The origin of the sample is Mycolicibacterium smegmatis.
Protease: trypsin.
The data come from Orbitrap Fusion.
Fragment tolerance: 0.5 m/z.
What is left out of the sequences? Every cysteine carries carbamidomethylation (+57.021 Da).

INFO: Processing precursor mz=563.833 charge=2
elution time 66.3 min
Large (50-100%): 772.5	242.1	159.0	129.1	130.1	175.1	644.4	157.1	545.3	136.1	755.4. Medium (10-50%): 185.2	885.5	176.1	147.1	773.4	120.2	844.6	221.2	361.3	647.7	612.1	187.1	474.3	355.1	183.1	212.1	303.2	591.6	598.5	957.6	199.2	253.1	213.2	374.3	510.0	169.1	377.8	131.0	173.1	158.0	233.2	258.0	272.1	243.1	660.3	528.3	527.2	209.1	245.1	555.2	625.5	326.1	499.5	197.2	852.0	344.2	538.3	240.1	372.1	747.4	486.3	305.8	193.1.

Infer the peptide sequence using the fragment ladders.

A neutral mass of 1125.651 Da follows from the precursor at m/z 563.833 with charge 2+.

The y ladder begins at 19.018 (water plus a proton) and is read from the C-terminus:
y1 175.1: +156.1 = R
y ion 361.3: +186.2 = a gap, perhaps W, or A + D, or E + G, or S + V
y ion 474.3: +113.0 = L/I
y ion 545.3: +71.0 = A
y ion 644.4: +99.1 = V
y ion 772.5: +128.1 = K/Q
y ion 885.5: +113.0 = L/I
Remaining mass between the last y ion and MH+: 241.2 = a gap, perhaps K/Q + L/I

b ions in order from the N-terminus, measured from a proton (1.007):
b ion 129.1: +128.1 = a gap, perhaps K/Q, or A + G
b ion 242.1: +113.0 = L/I

So far the sequence reads [128.1 Da]LL(K/Q)VAL[186.2 Da]R, with masses in place of the unread parts. L = Leu or Ile.

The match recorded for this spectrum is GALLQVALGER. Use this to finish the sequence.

- GA: calculated 128.059, observed 128.1
- GE: calculated 186.064, observed 186.2
The whole peptide comes to 1125.651 Da, against 1125.651 measured.

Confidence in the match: confident, 99%
Ion assignments:
| m/z | ion |
|---|---|
| 129.1 | b2+ |
| 157.1 | y1-H2O+ |
| 175.1 | y1+ |
| 242.1 | b3+ |
| 344.2 | y3-NH3+ |
| 361.3 | y3+ |
| 474.3 | y4+ |
| 528.3 | y5-NH3+ |
| 545.3 | y5+ |
| 644.4 | y6+ |
| 772.5 | y7+ |
| 773.4 | y7+ isotope |
| 885.5 | y8+ |